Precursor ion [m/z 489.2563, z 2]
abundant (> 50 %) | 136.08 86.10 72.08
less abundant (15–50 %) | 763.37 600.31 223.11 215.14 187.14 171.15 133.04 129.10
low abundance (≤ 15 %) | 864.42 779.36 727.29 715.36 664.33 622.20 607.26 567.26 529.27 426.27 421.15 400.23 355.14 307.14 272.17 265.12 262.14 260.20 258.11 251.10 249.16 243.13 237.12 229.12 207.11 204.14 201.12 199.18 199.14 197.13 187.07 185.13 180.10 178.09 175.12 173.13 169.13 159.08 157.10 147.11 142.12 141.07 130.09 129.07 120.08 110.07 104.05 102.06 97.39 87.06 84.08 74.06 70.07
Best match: ITYAEQPR (99%)
Chemical formula: C43H68N12O14
Theoretical neutral mass: 976.4978 Da
Matched intensity: 43%
Bonds covered: 7 of 7
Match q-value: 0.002
Protein match: VWFA domain-containing protein (PLOB_00000062, A0ABN8MNT5)
Location: 73-80
Species: Porites lobata
Order not shown by the fragments: none
What each peak is: 70.07 = immonium P; 74.06 = immonium T; 86.10 = immonium L/I; 102.06 = immonium E; 136.08 = immonium Y; 175.12 = y1; 187.14 = a2; 197.13 = b2-H2O; 215.14 = b2; 237.12 = int(TY-CO); 258.11 = int(EQ); 265.12 = int(TY); 272.17 = y2; 400.23 = y3; 529.27 = y4; 600.31 = y5; 763.37 = y6; 864.42 = y7

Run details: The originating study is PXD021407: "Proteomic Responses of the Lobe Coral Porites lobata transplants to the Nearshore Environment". Sampled organism(s): Porites lobata. Sample details: material: coral fragment; extract: host S9 post-mitochondrial protein fraction, tryptic digest. Proteins were digested with trypsin. The spectra come from Q Exactive, and fragmentation was by HCD.